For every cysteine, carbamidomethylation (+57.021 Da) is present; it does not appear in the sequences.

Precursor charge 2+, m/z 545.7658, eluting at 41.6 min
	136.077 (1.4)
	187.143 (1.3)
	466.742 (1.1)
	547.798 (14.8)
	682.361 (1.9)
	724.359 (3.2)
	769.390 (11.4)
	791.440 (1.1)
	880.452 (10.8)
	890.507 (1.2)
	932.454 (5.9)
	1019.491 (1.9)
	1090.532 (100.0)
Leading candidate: ASYSMEFKK
Assignment confidence: 0.90
Elemental formula: C49H75N11O15S; Intensity explained: 14%; Bond coverage: 4 of 8; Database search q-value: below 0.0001; Measured neutral mass: 1089.517 Da; Residues the ladder does not order: M5-K9
Fragment matches:
682.361 → y5
769.390 → y6
932.454 → y7
1019.491 → y8
136.077 → Y immonium

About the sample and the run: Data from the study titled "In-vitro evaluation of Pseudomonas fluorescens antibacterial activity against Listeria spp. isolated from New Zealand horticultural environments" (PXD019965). Species of origin: Pseudomonas fluorescens. Cleavage enzyme: trypsin. Instrument: TripleTOF 6600.